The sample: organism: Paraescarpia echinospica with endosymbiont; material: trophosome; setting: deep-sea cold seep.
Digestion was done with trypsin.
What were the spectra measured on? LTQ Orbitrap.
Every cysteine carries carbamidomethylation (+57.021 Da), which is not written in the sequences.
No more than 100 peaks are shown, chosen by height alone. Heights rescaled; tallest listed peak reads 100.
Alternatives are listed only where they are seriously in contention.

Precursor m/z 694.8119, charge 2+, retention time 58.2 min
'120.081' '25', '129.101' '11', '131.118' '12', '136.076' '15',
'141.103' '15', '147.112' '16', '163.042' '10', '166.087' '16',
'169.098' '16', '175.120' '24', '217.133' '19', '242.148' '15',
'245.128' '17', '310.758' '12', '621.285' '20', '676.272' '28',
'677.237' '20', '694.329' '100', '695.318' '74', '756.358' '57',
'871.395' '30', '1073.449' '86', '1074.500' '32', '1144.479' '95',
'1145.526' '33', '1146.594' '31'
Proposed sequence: FPASN[+0.9840]DGFETFR - probable, 95%
Modified residues: deamidation on N5
Elemental formula: C63H85N15O21
Intensity explained: 49%
Bond coverage: 6 of 11
Neutral mass: 1387.609 Da
Residues the ladder does not order: S4-N5, G7-F11
Matched peaks: 175.120 is y1+, 756.358 is y6+, 871.395 is y7+, 1073.449 is y9+, 1144.479 is y10+, 621.285 is y11++, 245.128 is b2+, 217.133 is a2+, 141.103 is int(PA-CO), 169.098 is int(PA), 120.081 is imm(F)